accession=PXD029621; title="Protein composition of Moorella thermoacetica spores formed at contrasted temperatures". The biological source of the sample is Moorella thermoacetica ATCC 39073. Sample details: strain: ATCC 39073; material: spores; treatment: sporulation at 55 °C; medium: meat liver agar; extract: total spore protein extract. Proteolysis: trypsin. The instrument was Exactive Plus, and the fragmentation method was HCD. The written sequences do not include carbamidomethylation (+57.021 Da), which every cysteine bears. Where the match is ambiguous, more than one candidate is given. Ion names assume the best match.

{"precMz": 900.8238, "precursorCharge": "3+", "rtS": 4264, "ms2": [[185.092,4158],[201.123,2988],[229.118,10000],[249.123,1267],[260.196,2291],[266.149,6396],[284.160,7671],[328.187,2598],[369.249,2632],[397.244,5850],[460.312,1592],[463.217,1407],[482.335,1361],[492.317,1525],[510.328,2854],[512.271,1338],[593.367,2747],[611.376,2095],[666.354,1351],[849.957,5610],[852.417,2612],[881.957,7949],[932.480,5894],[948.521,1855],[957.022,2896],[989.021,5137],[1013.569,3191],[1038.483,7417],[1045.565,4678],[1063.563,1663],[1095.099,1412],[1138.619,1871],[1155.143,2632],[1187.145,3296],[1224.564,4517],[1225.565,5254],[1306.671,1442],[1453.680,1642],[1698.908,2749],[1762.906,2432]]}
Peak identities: internal PS 185.092, a2 201.123, b2 229.118, y2 260.196, internal VPS-H2O 266.149, internal VPS 284.160, b3 328.187, internal PSVL 397.244, y4 460.312, internal PSVLL 510.328, b5 512.271, internal PSVLLT 611.376, y15-CH4SO++ 849.957, y15++ 881.957, y16++ 932.480, y8 948.521, y17-CH4SO++ 957.022, y17++ 989.021, y18-CH4SO++ 1013.569, y18++ 1045.565, y19++ 1095.099, y20++ 1138.619, y21-CH4SO++ 1155.143, y21++ 1187.145, y11 1306.671, y15-CH4SO 1698.908, y15 1762.906
Top hit: IDVPSVLLTPIM[+15.9949]VDKDNM[+15.9949]VQTVIK, 99%
Mods: oxidation on M12 and oxidation on M18; Theoretical neutral mass: 2699.4489 Da; Intensity explained: 74%; Bond coverage: 12 of 23; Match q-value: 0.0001; Taxon: Moorella thermoacetica; Order not fixed by the main ion series: I1-D2, P10-V13, D14-D16, N17-Q20, T21-V22, I23-K24